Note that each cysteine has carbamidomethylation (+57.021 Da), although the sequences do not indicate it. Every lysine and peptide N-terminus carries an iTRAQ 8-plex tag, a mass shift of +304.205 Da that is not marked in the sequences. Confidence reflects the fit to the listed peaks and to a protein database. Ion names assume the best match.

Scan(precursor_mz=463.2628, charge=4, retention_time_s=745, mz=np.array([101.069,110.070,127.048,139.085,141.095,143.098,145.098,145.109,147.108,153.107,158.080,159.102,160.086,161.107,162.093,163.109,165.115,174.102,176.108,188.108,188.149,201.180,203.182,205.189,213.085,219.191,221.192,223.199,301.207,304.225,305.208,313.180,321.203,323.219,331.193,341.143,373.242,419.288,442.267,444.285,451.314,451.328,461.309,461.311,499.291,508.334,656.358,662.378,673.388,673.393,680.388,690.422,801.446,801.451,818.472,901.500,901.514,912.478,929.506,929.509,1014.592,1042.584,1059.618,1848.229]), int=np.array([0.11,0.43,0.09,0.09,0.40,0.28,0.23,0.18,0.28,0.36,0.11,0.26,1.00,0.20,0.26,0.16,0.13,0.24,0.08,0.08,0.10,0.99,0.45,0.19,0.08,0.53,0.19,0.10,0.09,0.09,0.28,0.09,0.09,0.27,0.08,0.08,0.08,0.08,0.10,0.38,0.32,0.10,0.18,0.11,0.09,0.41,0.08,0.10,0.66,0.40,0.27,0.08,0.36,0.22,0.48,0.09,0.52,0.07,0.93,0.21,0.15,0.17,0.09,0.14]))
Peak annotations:
| m/z | ion |
|---|---|
| 451.314 | y1 +K |
| 508.334 | y2 +G |
| 680.388 | y4 +GD |
| 461.311 | b1 +R |
| 673.393 | b3 +PD |
| 801.451 | b4 +Q |
| 929.509 | b5 +Q |
| 1042.584 | b6 +L |
| 662.378 | y4-H2O |
| 656.358 | b3-NH3 |
| 912.478 | b5-NH3 |
| 901.514 | a5 |
| 1014.592 | a6 |
Peptide call: RPDQQLQGDGK
How sure: firm, 99%
Mods: only the fixed ones; Elemental formula: C64[13C]14H132N24[15N]2O25; Calculated monoisotopic mass: 1849.0267 Da; Precursor error: -2.5 ppm; Protein: SERPINE1 mRNA-binding protein 1 (Serbp1, Q9CY58); Protein positions: 112-122; Order not shown by the fragments: P2-D3, G8-D9

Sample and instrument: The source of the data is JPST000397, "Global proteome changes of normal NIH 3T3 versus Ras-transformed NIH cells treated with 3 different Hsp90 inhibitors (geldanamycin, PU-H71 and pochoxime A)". Sample source (organism): Mus musculus. Experimental condition: material: cultured fibroblast cells; time: 24 h treatment; medium: DMEM with 10% fetal bovine serum; mixed in run: normal NIH-3T3 and Ras-transformed NIH-3T3 cells treated with vehicle (DMSO), geldanamycin, PU-H71 or pochoxime A. The peptides result from digestion with trypsin. Instrument for these spectra: TripleTOF 5600.